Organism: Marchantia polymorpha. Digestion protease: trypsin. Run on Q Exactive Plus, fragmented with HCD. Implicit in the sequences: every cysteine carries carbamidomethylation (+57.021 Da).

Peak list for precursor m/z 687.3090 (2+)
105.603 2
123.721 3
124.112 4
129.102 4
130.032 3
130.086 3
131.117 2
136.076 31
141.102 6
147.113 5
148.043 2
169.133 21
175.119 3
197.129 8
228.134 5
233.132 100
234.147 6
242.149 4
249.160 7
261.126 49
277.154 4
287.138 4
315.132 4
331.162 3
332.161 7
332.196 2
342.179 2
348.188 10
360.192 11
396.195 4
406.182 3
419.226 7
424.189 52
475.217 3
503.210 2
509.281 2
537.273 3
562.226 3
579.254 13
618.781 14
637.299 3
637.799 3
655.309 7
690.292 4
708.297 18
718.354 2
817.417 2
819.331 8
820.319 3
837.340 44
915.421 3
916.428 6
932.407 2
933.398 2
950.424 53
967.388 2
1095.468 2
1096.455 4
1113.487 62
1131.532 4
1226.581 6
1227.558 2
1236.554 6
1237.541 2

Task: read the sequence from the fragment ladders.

Neutral precursor mass: 1372.603 Da, from m/z 687.3090 at charge 2+.

y ladder from the C-terminus, baseline water + proton = 19.018:
y1 147.113: +128.095 = K
y2 234.147: +87.034 = S
y3 348.188: +114.041 = N
y4 419.226: +71.038 = A
y5 579.254: +160.028 = C(+57.02)
y6 708.297: +129.043 = E
y7 837.340: +129.043 = E
y8 950.424: +113.084 = L/I
y9 1113.487: +163.063 = Y
y10 1226.581: +113.094 = L/I
From the final y ion to the full peptide (MH+): 147.03 = M(+15.99)

From a start of one proton (1.007), the b ions read from the N-terminal end:
b2 261.126: +260.119 = a mass that would fit L/I + M(+15.99), or P + Y
b3 424.189: +163.063 = Y
b4 537.273: +113.084 = L/I

Record: peptide M[Oxidation]LYIEECANSK, matched; mass 1372.600 Da, calculated. Caveat: nothing in these steps tells L from I.

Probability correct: 0.99
Peaks accounted for:
| m/z | ion |
|---|---|
| 233.132 | a2 |
| 1113.487 | y9 |
| 950.424 | y8 |
| 424.189 | b3 |
| 261.126 | b2 |
| 837.340 | y7 |
| 136.076 | Y immonium |
| 708.297 | y6 |
| 579.254 | y5 |
| 360.192 | b3-CH4SO |
| 348.188 | y3 |
| 197.129 | b2-CH4SO |
| 819.331 | y7-H2O |
| 655.309 | precursor-CH4SO++ |
| 419.226 | y4 |
| 249.160 | LY-CO internal |
| 234.147 | y2 |
| 1226.581 | y10 |
| 147.113 | y1 |
| 277.154 | LY internal |
| 690.292 | y6-H2O |
| 396.195 | a3 |
| 129.102 | y1-H2O |
| 1096.455 | y9-NH3 |
| 406.182 | b3-H2O |
| 820.319 | y7-NH3 |
| 331.162 | y3-NH3 |
| 562.226 | y5-NH3 |
| 130.086 | y1-NH3 |
| 537.273 | b4 |
| 509.281 | a4 |
| 1095.468 | y9-H2O |
| 932.407 | y8-H2O |
| 933.398 | y8-NH3 |